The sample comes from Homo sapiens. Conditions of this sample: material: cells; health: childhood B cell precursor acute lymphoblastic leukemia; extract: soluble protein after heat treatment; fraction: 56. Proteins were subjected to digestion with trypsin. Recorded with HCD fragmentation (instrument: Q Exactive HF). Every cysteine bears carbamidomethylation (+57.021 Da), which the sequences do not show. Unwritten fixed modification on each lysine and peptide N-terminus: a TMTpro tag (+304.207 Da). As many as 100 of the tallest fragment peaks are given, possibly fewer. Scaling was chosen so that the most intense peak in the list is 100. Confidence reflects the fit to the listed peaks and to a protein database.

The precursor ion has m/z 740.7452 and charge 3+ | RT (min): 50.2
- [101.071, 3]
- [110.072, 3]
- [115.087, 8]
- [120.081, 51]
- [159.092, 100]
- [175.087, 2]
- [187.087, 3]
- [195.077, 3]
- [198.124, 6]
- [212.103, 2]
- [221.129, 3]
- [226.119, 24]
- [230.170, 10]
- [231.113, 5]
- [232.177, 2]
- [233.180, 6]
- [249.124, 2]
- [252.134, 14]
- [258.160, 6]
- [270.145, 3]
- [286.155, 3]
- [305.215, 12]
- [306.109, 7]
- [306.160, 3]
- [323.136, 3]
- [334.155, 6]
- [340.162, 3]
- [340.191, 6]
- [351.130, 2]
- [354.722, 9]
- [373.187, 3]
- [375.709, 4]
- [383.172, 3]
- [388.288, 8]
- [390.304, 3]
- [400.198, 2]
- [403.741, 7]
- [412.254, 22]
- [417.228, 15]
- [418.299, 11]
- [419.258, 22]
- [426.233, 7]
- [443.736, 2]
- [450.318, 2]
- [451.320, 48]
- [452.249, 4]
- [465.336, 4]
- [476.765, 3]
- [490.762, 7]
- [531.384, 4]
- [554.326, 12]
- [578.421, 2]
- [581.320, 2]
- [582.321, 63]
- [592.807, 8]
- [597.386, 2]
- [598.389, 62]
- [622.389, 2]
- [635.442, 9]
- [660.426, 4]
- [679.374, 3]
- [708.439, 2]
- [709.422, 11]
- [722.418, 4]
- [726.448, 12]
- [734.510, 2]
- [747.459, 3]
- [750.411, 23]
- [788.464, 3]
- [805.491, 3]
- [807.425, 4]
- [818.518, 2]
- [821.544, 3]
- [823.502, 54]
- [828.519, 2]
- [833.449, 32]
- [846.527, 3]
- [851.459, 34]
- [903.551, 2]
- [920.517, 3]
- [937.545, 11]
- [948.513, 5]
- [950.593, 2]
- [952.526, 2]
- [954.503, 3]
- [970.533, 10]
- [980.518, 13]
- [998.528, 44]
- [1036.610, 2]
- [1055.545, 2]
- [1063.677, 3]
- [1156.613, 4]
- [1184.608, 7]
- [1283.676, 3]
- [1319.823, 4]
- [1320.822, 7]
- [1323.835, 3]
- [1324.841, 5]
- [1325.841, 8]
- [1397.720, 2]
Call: NYPATFWVNPQFK, very high, 99%
Modifications: only the fixed ones | Elemental formula: C95[13C]14H156N20[15N]4O25 | Mass error: +5.1 ppm | Share of listed intensity explained: 76% | Backbone bonds with an ion: 12 of 12 | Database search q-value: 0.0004 | Precursor neutral mass: 2219.214 Da
Peaks accounted for: 101.071 immonium Q, 120.081 immonium F, 159.092 immonium W, 198.124 int(PQ-CO), 212.103 int(NP), 221.129 int(TF-CO), 226.119 int(PQ), 231.113 int(TF-H2O), 249.124 int(TF), 252.134 int(PAT-H2O), 258.160 int(WV-CO), 270.145 int(PAT), 286.155 int(WV), 305.215 tag ion, 306.160 int(FW-CO), 334.155 int(FW), 340.162 int(NPQ), 373.187 int(PQF), 400.198 int(WVN), 403.741 y4-NH3++, 412.254 y4++, 419.258 b1, 451.320 y1, 554.326 a2, 582.321 b2, 598.389 y2, 679.374 b3, 708.439 y3-H2O, 709.422 y3-NH3, 722.418 a4, 726.448 y3, 750.411 b4, 805.491 y4-H2O, 823.502 y4, 833.449 b5-H2O, 851.459 b5, 920.517 y5-NH3, 937.545 y5, 970.533 a6, 980.518 b6-H2O, 998.528 b6, 1036.610 y6, 1156.613 a7, 1184.608 b7, 1283.676 b8, 1397.720 b9